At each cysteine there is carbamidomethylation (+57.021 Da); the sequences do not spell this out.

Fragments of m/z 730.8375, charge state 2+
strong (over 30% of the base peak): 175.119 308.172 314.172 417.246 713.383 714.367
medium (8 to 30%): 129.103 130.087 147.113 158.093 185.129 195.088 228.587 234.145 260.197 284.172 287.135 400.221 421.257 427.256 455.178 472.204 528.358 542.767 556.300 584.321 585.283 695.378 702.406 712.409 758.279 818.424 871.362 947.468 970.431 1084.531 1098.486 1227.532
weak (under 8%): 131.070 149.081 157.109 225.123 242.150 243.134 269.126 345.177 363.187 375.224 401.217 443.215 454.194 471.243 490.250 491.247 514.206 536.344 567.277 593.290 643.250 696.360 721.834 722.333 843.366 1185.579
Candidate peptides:
* SGMTHEDIVQESK (0.99)
Mods: none
Precursor mass error: -0.6 ppm
Matched intensity: 28%
Bonds covered: 10 of 12
From protein: Zinc finger CCCH domain-containing protein 7B (ZC3H7B, Q9UGR2)
Residues: 649-661
Specificity: one end was not made by the enzyme
Residues the ladder does not order: S1-M3
Assignments:
129.10: y1-H2O
130.09: y1-NH3
147.11: y1
234.15: y2
345.18: y3-H2O
363.19: y3
491.25: y4
514.21: b5
542.77: y9++
593.29: y10++
643.25: b6
721.83: precursor-H2O++
722.33: precursor-NH3++
758.28: b7
818.42: y7
843.37: a8
871.36: b8
947.47: y8
970.43: b9
1084.53: y9
1098.49: b10
1185.58: y10
1227.53: b11

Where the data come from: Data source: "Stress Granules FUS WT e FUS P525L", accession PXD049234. Taxonomy: Homo sapiens. Sample conditions: material: stress granule immunoprecipitate; genotype: FUS P525L; treatment: anti-GFP pull-down (GFP-G3BP1); stress: sodium arsenite 0.5 mM. Enzymatic digestion was performed using trypsin. Fragmentation: HCD; instrument: Orbitrap Exploris 480.